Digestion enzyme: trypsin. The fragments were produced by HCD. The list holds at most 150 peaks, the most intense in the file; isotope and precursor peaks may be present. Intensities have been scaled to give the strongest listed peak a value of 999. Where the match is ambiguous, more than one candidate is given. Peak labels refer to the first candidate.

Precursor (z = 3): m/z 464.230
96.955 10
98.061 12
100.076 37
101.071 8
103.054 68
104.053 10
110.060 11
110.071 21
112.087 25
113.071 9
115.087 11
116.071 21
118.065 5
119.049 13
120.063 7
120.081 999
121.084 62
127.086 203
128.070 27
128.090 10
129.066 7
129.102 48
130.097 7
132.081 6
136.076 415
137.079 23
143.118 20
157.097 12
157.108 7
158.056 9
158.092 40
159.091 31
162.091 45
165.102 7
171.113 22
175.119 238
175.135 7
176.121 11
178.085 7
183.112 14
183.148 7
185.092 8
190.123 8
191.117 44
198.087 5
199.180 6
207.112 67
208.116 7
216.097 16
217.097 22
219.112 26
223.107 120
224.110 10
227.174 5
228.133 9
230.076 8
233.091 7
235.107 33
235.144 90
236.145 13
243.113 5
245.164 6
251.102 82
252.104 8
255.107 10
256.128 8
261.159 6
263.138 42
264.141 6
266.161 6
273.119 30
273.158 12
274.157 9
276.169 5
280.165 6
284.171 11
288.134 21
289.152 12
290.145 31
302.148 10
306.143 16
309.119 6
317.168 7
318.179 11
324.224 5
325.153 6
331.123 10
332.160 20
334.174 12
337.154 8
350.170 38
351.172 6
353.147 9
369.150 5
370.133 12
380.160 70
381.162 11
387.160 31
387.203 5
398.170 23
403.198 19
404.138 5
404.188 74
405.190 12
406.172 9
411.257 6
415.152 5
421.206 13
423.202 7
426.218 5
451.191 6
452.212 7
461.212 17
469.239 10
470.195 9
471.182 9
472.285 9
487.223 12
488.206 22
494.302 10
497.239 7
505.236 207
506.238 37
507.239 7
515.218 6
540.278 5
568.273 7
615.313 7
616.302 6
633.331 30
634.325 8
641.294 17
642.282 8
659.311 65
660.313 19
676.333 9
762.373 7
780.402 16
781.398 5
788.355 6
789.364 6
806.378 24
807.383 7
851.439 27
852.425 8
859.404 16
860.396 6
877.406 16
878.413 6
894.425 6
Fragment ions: none made
First choice: unidentified
Neutral mass: 1389.668 Da